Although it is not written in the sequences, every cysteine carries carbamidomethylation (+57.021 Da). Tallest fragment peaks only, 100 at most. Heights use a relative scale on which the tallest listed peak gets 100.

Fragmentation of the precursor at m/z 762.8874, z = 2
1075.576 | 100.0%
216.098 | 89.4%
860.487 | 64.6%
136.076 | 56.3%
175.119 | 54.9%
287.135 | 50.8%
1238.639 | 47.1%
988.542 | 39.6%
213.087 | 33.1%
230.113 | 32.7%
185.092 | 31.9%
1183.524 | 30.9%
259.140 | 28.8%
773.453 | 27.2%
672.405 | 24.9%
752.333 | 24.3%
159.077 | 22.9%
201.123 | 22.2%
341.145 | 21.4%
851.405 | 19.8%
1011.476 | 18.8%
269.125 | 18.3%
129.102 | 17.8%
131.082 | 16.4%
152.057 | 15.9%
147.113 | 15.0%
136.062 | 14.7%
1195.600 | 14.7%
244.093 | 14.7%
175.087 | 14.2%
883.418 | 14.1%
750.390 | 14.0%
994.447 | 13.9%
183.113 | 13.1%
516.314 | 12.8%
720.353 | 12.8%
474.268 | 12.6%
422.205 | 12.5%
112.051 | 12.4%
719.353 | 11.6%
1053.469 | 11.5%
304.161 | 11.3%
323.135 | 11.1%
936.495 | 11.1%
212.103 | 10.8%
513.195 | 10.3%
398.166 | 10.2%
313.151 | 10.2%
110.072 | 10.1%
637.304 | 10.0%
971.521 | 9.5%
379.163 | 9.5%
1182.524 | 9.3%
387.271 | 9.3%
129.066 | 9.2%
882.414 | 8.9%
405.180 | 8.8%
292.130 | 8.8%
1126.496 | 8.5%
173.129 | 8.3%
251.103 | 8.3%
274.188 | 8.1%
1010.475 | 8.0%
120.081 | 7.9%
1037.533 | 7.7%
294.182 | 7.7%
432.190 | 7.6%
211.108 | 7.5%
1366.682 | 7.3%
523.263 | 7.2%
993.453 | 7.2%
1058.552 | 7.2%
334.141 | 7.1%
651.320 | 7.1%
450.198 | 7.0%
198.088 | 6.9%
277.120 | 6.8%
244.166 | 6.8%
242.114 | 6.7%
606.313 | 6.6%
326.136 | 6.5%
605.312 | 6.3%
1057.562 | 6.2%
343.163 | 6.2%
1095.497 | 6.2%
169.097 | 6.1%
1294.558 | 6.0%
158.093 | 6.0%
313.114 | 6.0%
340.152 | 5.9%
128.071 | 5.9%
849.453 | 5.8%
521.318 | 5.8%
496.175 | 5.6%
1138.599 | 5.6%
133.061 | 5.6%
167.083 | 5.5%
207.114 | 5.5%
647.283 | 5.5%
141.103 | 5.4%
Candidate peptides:
#1 SAGAYSQSTGVEIVR 0.99
Mass error: +1.5 ppm; Matched intensity: 49%; Bond coverage: 12 of 14; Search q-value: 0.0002; Source protein: alanine transaminase (C32F10.8, O01685); Protein's organism: Caenorhabditis elegans
Peak identities:
int(AG) 129.066
a2 131.082
Y immonium 136.076
y1-17 158.093
b2 159.077
y1 175.119
b3-18 198.088
b3 216.098
int(YS) 251.103
a4 259.140
b4-18 269.125
y2 274.188
b4 287.135
int(GAY) 292.130
int(YSQ) 379.163
y3 387.271
a5 422.205
b5-18 432.190
b5 450.198
y4 516.314
b7-18 647.283
y6 672.405
y7 773.453
y8 860.487
y9-17 971.521
y9 988.542
y10-18 1057.562
y10-17 1058.552
y10 1075.576
y11 1238.639
Another precursor seems to contribute: VTQGTTSVVQSFNR/2 at m/z 762.40, with b2 201.123, y4 523.263, y5 651.320, y6 750.390, y8 936.495, y9 1037.533, y11 1195.600

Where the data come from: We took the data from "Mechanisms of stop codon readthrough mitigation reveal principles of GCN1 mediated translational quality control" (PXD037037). The study's record names Caenorhabditis elegans and Homo sapiens. enzyme=trypsin. Data were collected with HCD fragmentation on Q Exactive HF.